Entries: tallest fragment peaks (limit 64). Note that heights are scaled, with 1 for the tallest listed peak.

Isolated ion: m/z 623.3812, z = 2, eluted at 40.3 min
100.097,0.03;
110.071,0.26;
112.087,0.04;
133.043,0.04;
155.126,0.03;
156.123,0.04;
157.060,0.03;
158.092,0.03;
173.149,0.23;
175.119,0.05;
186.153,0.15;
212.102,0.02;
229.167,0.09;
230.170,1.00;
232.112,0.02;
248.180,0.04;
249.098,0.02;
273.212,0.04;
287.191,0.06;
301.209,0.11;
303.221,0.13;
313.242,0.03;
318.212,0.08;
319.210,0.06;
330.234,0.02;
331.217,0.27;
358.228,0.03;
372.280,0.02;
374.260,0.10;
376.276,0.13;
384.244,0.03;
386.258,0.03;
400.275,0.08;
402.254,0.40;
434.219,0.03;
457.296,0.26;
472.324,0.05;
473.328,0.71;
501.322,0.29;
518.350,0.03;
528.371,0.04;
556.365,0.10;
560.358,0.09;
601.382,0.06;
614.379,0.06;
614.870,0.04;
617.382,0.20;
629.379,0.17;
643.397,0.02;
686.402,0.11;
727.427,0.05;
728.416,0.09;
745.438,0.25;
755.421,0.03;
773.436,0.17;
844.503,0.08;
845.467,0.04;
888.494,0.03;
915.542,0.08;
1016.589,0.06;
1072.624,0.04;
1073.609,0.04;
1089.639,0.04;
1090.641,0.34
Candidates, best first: {"[+229.1629]-TAVQGSPK[+229.1629]": "firm"}
Theoretical neutral mass: 1244.7494 Da
Error: -1.3 ppm
Intensity explained: 62%
Bond coverage: 7 of 7
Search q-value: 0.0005
Peak identities:
376.276: y(1)
473.328: y(2)
560.358: y(3)
617.382: y(4)
745.438: y(5)
844.503: y(6)
915.542: y(7)
331.217: b(1)
402.254: b(2)
501.322: b(3)
629.379: b(4)
686.402: b(5)
773.436: b(6)
727.427: y(5)-H2O
728.416: y(5)-NH3
384.244: b(2)-H2O
755.421: b(6)-H2O
303.221: a(1)
374.260: a(2)
601.382: a(4)
614.379: precursor-H2O^2+
614.870: precursor-NH3^2+
230.170: cleaved tag

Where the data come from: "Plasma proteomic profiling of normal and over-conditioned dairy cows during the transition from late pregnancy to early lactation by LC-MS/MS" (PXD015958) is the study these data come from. Origin (species): Bos taurus. Recorded for this sample: strain: Holstein; material: blood plasma. Digestion was done with trypsin. Instrument: Q Exactive Plus.